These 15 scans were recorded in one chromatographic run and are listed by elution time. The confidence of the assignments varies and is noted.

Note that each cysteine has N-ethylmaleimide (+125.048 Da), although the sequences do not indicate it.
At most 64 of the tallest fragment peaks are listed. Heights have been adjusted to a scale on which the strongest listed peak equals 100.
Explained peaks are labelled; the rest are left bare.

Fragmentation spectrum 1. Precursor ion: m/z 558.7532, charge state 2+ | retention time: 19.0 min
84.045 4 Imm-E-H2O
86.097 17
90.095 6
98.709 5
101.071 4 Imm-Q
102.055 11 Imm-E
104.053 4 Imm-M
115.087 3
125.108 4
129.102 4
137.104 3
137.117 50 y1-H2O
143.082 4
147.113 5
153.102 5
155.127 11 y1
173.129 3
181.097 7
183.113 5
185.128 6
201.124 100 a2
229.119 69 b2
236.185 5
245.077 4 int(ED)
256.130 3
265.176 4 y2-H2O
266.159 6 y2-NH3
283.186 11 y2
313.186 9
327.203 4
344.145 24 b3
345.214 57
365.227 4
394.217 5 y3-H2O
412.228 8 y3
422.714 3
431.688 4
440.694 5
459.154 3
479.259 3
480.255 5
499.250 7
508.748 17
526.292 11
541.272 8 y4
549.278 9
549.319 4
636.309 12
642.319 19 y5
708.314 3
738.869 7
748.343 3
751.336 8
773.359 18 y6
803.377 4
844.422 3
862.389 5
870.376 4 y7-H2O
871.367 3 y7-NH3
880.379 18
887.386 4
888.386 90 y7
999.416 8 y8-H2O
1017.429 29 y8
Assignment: VEDMTEEQK(+8) - firm, 99%
Modifications: a heavy SILAC label on K9
Mass error: +2.0 ppm
Intensity explained: 62%
Bond coverage: 8 of 8

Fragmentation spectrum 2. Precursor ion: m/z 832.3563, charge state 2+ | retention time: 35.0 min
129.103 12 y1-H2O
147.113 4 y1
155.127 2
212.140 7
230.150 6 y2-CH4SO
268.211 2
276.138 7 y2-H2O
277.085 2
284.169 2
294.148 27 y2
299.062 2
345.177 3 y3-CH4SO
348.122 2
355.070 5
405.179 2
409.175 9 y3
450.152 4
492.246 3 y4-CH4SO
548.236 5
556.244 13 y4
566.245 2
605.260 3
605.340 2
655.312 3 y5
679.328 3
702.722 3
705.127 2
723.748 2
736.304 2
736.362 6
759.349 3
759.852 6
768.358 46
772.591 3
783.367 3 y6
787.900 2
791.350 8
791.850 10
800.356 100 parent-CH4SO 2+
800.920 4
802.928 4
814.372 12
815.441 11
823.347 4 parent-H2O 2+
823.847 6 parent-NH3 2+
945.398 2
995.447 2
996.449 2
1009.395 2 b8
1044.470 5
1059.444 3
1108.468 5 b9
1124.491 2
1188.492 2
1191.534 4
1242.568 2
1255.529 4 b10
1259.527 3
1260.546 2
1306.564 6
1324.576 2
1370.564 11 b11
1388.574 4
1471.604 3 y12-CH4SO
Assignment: KMEAEM(diox)EQVFDM(ox)K - fair, 65% or KM(diox)EAEMEQVFDM(ox)K - speculative, 20%
Same sequence; the site is what is uncertain.

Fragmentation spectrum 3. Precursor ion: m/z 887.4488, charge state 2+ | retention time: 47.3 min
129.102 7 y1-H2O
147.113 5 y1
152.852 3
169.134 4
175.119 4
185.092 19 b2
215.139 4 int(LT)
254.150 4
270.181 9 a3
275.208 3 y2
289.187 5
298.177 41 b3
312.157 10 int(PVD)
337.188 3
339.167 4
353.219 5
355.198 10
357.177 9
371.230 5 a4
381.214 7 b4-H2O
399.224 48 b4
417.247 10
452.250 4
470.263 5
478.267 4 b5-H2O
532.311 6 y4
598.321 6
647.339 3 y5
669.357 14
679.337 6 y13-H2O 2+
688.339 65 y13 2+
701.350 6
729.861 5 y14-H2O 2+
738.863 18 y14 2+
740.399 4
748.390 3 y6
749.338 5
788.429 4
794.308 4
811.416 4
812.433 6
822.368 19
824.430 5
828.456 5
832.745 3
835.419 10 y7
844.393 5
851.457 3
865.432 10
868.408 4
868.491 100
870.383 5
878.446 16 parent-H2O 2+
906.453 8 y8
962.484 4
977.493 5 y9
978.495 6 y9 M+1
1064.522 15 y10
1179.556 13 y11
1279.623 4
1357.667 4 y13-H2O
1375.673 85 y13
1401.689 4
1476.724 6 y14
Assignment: (+26)-TGLTPVDSAASTDEQKK - good, 90%
Modifications: an acetaldehyde adduct on the N-terminus
Mass error: +2.2 ppm
Intensity explained: 60%
Bond coverage: 13 of 16

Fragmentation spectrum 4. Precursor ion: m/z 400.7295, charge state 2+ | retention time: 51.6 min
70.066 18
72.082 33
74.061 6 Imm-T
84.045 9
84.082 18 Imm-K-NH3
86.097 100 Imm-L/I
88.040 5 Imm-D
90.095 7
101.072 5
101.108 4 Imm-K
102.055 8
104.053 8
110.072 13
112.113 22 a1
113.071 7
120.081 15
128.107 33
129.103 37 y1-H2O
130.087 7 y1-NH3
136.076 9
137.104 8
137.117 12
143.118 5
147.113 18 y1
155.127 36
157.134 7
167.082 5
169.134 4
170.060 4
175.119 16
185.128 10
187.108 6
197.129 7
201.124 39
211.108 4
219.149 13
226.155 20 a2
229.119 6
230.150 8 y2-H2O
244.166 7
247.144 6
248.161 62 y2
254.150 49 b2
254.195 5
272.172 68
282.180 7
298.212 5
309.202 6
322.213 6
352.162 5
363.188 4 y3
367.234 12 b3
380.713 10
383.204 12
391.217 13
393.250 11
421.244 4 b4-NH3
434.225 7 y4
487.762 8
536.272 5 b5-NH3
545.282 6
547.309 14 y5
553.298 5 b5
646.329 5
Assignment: (+26)-INLADTK - good, 90%
Modifications: an acetaldehyde adduct on the N-terminus
Mass error: +0.6 ppm
Intensity explained: 43%
Bond coverage: 5 of 6

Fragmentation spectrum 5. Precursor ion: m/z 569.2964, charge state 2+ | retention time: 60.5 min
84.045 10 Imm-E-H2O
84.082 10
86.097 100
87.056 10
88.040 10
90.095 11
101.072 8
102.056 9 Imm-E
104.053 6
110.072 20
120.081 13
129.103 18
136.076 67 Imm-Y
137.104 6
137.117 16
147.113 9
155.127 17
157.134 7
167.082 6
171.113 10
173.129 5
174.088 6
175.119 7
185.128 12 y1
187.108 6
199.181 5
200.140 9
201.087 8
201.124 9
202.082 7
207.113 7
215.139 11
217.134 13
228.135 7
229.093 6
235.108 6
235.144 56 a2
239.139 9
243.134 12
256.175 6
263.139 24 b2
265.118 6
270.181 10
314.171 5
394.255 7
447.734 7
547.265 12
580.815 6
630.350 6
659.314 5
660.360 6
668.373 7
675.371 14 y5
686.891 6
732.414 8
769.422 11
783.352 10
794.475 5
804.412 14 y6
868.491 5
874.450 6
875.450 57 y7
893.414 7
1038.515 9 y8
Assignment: VYAEYEVVR(+10) - firm, 99%
Modifications: a heavy SILAC label on R9
Mass error: +3.6 ppm
Intensity explained: 33%
Bond coverage: 5 of 8

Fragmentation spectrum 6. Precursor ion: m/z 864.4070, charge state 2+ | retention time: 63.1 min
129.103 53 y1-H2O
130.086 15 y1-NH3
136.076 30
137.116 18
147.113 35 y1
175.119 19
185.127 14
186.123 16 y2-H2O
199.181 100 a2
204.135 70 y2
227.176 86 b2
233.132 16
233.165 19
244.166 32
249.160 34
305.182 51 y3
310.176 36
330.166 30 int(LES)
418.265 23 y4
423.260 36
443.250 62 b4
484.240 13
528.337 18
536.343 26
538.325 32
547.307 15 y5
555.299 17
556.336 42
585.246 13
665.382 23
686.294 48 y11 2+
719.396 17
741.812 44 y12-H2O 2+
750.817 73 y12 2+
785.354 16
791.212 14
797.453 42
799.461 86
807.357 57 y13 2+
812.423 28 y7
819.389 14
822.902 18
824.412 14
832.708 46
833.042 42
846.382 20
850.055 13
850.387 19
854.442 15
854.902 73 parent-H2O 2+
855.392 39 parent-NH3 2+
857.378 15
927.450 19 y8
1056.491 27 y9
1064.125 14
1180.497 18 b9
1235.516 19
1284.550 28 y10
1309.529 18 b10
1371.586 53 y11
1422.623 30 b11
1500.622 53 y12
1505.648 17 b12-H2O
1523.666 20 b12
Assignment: LLESCEDHQELTGK selected as M+1 - firm, 99%
Modifications: only the fixed ones
Intensity explained: 58%
Bond coverage: 12 of 13

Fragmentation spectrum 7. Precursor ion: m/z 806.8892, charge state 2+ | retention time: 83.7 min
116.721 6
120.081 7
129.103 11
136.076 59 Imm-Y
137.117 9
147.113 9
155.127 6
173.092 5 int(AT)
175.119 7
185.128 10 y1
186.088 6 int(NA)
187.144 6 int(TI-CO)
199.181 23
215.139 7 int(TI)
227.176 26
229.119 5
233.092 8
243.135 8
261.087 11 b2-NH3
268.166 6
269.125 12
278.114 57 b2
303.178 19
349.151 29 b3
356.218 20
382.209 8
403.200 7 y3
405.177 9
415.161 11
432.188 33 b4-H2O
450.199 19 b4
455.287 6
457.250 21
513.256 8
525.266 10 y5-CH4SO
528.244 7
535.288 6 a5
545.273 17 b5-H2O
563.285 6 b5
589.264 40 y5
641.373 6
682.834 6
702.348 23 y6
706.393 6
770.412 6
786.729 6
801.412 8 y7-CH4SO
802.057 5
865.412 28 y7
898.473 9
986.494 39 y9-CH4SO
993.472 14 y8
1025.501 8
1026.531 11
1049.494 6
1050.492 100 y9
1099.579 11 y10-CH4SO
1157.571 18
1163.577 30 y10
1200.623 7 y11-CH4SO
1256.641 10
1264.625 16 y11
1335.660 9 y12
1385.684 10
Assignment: YNATIGQYIGEM(ox)AR(+10) - firm, 99%
Modifications: oxidation on M12 and a heavy SILAC label on R14
Mass error: +3.0 ppm
Intensity explained: 63%
Bond coverage: 10 of 13

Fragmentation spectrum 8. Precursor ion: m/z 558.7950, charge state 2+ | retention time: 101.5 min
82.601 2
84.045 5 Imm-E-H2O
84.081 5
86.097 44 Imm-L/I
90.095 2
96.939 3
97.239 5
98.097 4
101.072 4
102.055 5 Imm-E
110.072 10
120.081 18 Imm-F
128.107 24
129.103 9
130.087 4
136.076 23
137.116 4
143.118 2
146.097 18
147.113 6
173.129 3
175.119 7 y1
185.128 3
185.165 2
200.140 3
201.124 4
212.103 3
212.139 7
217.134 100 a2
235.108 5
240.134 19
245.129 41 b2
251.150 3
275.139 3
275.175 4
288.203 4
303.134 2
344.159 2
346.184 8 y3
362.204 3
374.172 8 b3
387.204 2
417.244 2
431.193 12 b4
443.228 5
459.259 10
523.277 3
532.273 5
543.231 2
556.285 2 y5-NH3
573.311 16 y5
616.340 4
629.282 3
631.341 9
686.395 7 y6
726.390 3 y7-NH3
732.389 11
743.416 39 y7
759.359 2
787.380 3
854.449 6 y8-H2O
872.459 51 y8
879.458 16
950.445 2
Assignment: (+26)-AFEGLNLGNR - fair, 75%

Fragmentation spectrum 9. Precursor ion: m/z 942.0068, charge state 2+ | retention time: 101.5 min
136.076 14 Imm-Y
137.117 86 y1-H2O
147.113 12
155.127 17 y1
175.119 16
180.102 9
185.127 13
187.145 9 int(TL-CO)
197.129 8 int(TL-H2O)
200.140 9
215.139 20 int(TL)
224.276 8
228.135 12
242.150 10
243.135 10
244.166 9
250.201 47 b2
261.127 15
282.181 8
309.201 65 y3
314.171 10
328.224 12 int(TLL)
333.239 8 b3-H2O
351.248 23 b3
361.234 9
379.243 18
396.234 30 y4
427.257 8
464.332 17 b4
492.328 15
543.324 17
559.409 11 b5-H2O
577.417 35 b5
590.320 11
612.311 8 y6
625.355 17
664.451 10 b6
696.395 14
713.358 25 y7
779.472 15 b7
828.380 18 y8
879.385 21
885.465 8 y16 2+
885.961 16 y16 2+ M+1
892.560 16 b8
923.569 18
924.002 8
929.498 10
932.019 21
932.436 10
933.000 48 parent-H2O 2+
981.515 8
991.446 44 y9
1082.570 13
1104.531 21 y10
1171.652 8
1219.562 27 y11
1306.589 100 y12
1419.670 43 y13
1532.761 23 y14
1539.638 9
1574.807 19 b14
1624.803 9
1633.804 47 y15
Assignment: LK(+8)TLLSDIYDTSESPGK(+8) - firm, 99%
Modifications: a heavy SILAC label on K2 and a heavy SILAC label on K17
Mass error: +4.5 ppm
Intensity explained: 70%
Bond coverage: 14 of 16

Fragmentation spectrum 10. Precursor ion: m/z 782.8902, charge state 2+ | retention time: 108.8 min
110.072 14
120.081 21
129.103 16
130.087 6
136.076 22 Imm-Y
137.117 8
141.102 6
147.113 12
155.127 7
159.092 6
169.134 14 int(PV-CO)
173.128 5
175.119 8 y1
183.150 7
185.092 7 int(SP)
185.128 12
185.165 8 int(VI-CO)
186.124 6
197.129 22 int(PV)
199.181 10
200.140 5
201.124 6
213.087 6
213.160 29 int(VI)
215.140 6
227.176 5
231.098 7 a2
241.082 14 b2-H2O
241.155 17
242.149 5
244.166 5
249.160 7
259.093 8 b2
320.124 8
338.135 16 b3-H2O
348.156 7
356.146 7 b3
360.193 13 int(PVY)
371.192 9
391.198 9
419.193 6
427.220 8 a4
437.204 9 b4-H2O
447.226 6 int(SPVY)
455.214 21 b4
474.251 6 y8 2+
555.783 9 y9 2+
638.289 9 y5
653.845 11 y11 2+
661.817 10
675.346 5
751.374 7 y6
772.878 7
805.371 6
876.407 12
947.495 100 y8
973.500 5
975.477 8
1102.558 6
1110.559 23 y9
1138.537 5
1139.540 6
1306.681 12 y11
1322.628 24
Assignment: (ac)-ESPVYPVIYDANR - good, 85%
Modifications: acetylation on the N-terminus
Mass error: +5.7 ppm
Intensity explained: 54%
Bond coverage: 7 of 12

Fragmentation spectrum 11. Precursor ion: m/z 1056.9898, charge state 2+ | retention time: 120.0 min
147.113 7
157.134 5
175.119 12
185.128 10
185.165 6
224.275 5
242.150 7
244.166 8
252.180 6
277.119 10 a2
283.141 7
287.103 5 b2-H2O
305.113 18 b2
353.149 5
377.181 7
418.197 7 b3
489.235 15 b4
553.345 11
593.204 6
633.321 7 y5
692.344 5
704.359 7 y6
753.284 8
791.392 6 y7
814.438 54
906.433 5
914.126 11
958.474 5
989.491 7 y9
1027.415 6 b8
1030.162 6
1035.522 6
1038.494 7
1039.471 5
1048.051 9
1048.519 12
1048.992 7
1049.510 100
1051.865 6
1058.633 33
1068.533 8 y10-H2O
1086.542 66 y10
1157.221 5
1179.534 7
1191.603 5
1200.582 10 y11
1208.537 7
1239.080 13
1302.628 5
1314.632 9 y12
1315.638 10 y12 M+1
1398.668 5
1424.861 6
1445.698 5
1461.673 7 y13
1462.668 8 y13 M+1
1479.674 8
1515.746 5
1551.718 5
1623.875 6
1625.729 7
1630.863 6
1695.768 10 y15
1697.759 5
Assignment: (ac)-DFIAYM(ox)NNPPTSADRTEL - fair, 75%

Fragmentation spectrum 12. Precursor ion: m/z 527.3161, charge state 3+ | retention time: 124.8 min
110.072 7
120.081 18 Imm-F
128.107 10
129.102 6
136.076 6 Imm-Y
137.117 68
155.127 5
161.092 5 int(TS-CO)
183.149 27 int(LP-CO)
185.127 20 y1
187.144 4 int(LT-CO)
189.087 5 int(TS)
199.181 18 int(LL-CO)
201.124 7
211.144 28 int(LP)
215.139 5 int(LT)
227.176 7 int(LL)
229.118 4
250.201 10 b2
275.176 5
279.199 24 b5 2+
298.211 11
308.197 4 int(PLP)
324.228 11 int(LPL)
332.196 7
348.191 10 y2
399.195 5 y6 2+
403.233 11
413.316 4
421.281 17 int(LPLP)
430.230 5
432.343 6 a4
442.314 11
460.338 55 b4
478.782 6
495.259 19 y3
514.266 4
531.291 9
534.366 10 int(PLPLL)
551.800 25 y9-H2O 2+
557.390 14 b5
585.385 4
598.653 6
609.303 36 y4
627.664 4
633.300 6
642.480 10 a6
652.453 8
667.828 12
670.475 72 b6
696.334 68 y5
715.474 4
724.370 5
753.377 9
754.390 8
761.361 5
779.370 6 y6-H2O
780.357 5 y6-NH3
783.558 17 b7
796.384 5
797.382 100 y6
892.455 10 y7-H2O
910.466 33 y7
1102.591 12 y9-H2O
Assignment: K(+8)LPLPLLTSNFYR(+10) - firm, 99%
Modifications: a heavy SILAC label on K1 and a heavy SILAC label on R13
Mass error: +0.8 ppm
Intensity explained: 74%
Bond coverage: 10 of 12

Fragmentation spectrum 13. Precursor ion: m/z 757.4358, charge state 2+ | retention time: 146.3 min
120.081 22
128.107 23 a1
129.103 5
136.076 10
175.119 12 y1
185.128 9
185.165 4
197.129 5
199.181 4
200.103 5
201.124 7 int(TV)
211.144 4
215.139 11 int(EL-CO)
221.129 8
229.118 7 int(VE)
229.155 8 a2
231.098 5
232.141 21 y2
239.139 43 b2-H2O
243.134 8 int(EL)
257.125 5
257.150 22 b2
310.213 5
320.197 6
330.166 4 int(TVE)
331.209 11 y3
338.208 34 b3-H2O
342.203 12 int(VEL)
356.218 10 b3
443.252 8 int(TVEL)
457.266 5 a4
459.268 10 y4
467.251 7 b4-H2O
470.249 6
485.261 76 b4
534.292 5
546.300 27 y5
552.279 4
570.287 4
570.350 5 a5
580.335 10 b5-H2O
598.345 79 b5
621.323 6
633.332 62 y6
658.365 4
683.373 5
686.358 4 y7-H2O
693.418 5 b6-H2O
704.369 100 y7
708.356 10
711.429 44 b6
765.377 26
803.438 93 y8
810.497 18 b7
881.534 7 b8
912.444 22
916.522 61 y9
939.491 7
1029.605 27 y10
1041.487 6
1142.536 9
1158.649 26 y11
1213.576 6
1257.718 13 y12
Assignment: (ac)-LTVELLVASSQVGR - fair, 75%

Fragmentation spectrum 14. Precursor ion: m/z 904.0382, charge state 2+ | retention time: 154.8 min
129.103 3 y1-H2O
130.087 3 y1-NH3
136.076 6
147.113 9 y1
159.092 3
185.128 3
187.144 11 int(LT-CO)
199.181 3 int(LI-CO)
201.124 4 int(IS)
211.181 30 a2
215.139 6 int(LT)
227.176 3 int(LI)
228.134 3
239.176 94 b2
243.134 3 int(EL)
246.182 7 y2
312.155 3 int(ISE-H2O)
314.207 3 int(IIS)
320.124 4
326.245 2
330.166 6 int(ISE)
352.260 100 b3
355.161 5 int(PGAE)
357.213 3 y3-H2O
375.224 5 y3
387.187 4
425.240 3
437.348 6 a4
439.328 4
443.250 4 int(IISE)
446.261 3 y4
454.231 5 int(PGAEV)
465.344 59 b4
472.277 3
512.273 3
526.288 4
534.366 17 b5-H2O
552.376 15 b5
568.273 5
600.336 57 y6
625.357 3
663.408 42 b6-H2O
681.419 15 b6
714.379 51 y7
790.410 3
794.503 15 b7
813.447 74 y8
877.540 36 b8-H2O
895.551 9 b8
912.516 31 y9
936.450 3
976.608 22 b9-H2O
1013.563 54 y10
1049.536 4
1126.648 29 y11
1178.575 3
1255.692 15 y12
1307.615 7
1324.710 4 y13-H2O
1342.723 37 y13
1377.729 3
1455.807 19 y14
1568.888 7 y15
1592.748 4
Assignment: (+26)-VLIISELTVVNPGAEVK - good, 90%
Modifications: an acetaldehyde adduct on the N-terminus
Mass error: +6.4 ppm
Intensity explained: 92%
Bond coverage: 14 of 16

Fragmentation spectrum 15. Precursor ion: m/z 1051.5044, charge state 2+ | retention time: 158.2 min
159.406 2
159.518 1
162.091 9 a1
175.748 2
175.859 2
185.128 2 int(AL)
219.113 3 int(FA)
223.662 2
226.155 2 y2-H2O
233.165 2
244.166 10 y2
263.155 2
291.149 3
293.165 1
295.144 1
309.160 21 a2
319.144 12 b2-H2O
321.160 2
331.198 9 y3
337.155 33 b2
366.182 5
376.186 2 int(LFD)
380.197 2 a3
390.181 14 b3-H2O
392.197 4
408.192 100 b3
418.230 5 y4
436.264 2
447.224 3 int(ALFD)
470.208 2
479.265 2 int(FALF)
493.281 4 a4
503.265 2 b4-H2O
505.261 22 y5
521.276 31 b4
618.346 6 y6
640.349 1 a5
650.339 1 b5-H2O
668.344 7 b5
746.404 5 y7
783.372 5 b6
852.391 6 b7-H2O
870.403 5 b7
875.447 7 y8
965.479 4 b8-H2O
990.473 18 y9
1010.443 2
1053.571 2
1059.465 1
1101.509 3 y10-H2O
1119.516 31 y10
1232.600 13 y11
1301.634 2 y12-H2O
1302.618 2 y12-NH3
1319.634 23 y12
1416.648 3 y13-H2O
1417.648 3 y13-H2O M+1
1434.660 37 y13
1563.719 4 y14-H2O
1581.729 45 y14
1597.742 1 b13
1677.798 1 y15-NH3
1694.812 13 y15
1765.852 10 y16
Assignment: (ac)-FFALFDSLEDEQISSSPK - tentative, 40%

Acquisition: The sample analysed here came from Drosophila melanogaster. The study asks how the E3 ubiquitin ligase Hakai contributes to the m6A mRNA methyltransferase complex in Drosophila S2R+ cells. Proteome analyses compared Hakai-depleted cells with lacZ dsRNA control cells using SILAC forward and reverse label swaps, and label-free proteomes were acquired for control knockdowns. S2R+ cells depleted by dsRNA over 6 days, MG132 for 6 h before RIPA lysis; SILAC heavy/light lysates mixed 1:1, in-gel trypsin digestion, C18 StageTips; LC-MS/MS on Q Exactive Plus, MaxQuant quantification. Enzymatic digestion was performed using trypsin. Note that the data were acquired on Q Exactive Plus with HCD fragmentation.